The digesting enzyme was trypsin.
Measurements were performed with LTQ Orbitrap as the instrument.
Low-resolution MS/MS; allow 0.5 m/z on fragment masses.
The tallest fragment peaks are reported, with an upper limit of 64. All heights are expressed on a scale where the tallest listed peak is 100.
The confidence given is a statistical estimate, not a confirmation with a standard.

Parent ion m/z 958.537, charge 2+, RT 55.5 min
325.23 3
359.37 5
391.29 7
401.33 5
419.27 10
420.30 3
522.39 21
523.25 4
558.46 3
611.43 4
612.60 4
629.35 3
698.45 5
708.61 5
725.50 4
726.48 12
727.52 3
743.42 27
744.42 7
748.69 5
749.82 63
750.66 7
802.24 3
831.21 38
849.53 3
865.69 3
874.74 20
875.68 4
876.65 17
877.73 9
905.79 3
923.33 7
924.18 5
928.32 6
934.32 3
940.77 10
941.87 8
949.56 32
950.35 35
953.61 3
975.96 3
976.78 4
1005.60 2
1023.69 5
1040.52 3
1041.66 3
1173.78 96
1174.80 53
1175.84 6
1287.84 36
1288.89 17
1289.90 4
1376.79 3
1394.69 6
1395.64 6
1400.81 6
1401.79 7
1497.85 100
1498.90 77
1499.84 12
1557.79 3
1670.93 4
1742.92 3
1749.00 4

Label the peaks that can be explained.
359.37 y3+ +IAR, 522.39 y4+ +Y, 748.69 y6+ +LI, 876.65 y7+ +Q, 1173.78 y10+ +PTV, 1287.84 y11+ +N, 1400.81 y12+ +I, 1497.85 y13+ +P, 749.82 y13++, 831.21 y14++ +Y, 874.74 y15++ +S, 923.33 y16++ +P, 419.27 b4+, 629.35 b6+ +PI, 743.42 b7+ +N, 1040.52 b10+ +PTV, 1557.79 b14+, 1670.93 b15+ +I, 401.33 b4-H2O+, 611.43 b6-H2O+, 725.50 b7-H2O+, 726.48 b7-NH3+, 1023.69 b10-NH3+, 1376.79 b13-H2O+, 391.29 a4+, 949.56 precursor-H2O++, 420.30 b4+ 13C, 523.25 y4+ 13C, 727.52 b7-NH3+ 13C, 744.42 b7+ 13C, 877.73 y7+ 13C, 1174.80 y10+ 13C, 1288.89 y11+ 13C, 1498.90 y13+ 13C

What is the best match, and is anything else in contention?
#1 APSYPINPTVQLIYIAR 0.99